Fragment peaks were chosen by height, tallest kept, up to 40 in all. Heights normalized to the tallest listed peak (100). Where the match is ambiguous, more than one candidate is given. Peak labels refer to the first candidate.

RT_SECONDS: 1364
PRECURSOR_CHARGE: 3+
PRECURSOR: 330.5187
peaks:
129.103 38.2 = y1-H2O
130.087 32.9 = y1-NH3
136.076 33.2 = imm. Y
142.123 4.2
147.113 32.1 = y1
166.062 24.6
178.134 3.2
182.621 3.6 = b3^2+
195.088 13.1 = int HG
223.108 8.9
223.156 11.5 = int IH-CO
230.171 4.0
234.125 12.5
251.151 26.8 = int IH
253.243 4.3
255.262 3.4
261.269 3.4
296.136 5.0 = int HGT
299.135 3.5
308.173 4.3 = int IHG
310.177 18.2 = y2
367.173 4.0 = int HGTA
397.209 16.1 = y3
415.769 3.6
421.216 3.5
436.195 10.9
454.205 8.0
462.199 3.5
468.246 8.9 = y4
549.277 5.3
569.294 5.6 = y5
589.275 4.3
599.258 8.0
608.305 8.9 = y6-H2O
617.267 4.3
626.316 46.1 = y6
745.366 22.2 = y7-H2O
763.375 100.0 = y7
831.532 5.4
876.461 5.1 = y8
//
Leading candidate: IIHGTASYK [99%]
Formula: C45H72N12O13; Calculated mass: 988.5342 Da; Cleavages seen: 8 of 8; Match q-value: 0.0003; Protein: Ensconsin (MAP7, Q14244); Precursor neutral mass: 988.534 Da; Order not shown by the fragments: none

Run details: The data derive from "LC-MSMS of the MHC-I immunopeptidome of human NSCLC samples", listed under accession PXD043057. The sample material stems from Homo sapiens. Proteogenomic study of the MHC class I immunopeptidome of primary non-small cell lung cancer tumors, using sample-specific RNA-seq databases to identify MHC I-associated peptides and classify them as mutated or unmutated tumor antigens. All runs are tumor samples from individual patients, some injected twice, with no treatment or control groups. Sample conditions: material: lung tumor tissue; clinical group: non-small cell lung carcinoma; extract: MHC class I immunoprecipitation (W6/32), eluted peptides. No enzymatic digestion preceded the measurement of these peptides. Instrument used: orbitrap.